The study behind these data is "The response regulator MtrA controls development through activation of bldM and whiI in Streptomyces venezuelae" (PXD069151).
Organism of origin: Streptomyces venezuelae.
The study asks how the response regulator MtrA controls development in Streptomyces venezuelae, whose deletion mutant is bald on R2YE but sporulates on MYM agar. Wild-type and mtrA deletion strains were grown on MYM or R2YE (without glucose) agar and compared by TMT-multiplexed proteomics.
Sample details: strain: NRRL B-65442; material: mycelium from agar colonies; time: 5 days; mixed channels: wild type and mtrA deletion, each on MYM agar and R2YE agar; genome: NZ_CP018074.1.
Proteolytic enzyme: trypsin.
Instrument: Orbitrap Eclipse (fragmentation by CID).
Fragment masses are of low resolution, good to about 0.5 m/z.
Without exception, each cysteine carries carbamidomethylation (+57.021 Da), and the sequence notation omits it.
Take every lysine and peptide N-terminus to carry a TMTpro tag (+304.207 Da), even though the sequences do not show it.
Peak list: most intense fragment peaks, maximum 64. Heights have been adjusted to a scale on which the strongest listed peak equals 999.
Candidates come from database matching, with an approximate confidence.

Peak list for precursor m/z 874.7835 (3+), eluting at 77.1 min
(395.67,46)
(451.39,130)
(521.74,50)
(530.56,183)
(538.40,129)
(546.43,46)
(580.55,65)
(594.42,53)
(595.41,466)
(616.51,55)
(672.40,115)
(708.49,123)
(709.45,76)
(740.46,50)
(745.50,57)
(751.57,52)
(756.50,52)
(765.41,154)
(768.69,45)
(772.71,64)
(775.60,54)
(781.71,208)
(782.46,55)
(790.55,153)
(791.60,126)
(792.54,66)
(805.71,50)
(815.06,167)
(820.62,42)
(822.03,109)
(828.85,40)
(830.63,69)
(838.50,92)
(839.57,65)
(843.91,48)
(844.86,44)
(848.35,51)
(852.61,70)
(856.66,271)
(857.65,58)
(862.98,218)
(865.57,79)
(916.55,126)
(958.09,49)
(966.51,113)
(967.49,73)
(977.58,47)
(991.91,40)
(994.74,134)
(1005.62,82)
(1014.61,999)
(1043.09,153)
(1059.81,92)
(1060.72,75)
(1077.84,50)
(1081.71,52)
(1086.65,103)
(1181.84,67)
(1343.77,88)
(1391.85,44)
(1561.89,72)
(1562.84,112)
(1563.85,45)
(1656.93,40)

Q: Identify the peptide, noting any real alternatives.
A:
1. AVAYEGATM[Oxidation]EWVDGNIGSK | almost certain

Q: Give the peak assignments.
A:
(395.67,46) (?)
(451.39,130) (y1)
(521.74,50) (?)
(530.56,183) (?)
(538.40,129) (y2)
(546.43,46) (b3)
(580.55,65) (?)
(594.42,53) (?)
(595.41,466) (y3)
(616.51,55) (?)
(672.40,115) (b10 2+)
(708.49,123) (y4)
(709.45,76) (?)
(740.46,50) (?)
(745.50,57) (?)
(751.57,52) (?)
(756.50,52) (b11-H2O 2+)
(765.41,154) (b11 2+)
(768.69,45) (?)
(772.71,64) (?)
(775.60,54) (?)
(781.71,208) (?)
(782.46,55) (?)
(790.55,153) (?)
(791.60,126) (?)
(792.54,66) (?)
(805.71,50) (?)
(815.06,167) (b12 2+)
(820.62,42) (?)
(822.03,109) (?)
(828.85,40) (?)
(830.63,69) (?)
(838.50,92) (b5)
(839.57,65) (?)
(843.91,48) (?)
(844.86,44) (?)
(848.35,51) (?)
(852.61,70) (?)
(856.66,271) (?)
(857.65,58) (?)
(862.98,218) (?)
(865.57,79) (?)
(916.55,126) (?)
(958.09,49) (?)
(966.51,113) (b7)
(967.49,73) (b7 iso1)
(977.58,47) (y7-NH3)
(991.91,40) (?)
(994.74,134) (y7)
(1005.62,82) (b16-H2O 2+)
(1014.61,999) (b16 2+)
(1043.09,153) (b17 2+)
(1059.81,92) (?)
(1060.72,75) (?)
(1077.84,50) (?)
(1081.71,52) (?)
(1086.65,103) (b18 2+)
(1181.84,67) (?)
(1343.77,88) (b10)
(1391.85,44) (?)
(1561.89,72) (?)
(1562.84,112) (?)
(1563.85,45) (?)
(1656.93,40) (y12)

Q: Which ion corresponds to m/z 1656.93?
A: The peak at m/z 1656.93 is y12: the last 12 residues (TMEWVDGNIGSK), charge 1+.

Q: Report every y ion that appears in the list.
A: y1, y2, y3, y4, y7 and y12.

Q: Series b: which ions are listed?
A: b3, b5, b7, b10, b11, b12, b16, b17 and b18.

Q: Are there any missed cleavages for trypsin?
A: It has none.